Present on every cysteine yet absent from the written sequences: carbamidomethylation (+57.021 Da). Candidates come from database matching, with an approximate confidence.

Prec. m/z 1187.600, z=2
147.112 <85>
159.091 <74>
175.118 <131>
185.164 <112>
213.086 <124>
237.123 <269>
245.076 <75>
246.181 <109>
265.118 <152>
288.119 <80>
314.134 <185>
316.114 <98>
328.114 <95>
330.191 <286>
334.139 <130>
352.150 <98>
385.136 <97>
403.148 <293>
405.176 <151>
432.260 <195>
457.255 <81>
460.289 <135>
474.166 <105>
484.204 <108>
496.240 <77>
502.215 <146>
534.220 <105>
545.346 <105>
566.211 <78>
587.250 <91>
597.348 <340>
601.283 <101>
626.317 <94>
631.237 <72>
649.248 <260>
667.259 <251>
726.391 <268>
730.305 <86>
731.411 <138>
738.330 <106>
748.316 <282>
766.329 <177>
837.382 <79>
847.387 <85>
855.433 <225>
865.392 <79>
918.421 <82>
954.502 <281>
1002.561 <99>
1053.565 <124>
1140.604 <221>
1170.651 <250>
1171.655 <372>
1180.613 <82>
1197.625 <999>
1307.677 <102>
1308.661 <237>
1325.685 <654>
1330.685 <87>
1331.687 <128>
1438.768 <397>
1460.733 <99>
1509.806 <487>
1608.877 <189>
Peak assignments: 175.118 (y1), 460.289 (y4), 597.348 (y5), 726.391 (y6), 855.433 (y7), 954.502 (y8), 1053.565 (y9), 1140.604 (y10), 1197.625 (y11), 1325.685 (y12), 1438.768 (y13), 1509.806 (y14), 1608.877 (y15), 265.118 (b2), 352.150 (b3), 667.259 (b6), 766.329 (b7), 865.392 (b8), 1307.677 (y12-H2O), 1308.661 (y12-NH3), 334.139 (b3-H2O), 405.176 (b4-H2O), 534.220 (b5-H2O), 649.248 (b6-H2O), 748.316 (b7-H2O), 847.387 (b8-H2O), 918.421 (b9-H2O), 237.123 (a2), 738.330 (a7), 245.076 (internal-ED), 288.119 (internal-SAE), 316.114 (internal-AED), 403.148 (internal-SAED)
Proposed peptide: TYSAEDVVALQGSVVEEHTLAR
Reliability: high
Modified residues: none
Molecular formula: C102H164N28O37
Intensity explained: 66%
Source protein: Isocitrate lyase (icl, P9WKK7)
Position in protein: 29-50
Neutral mass: 2373.185 Da
Stretches of unproven order: T1-Y2, A4-D6, T19-A21
Looks chimeric with: IVDPDTCIECPAGTIGEIWVK (2+, m/z 1187.08): 147.112 (y1), 246.181 (y2), 432.260 (y3), 545.346 (y4), 731.411 (y6), 1002.561 (y9), 1170.651 (y11), 1330.685 (y12)

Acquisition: Taxon: Mycobacterium tuberculosis H37Rv. Digested with trypsin. The mass spectrometer was Orbitrap Eclipse.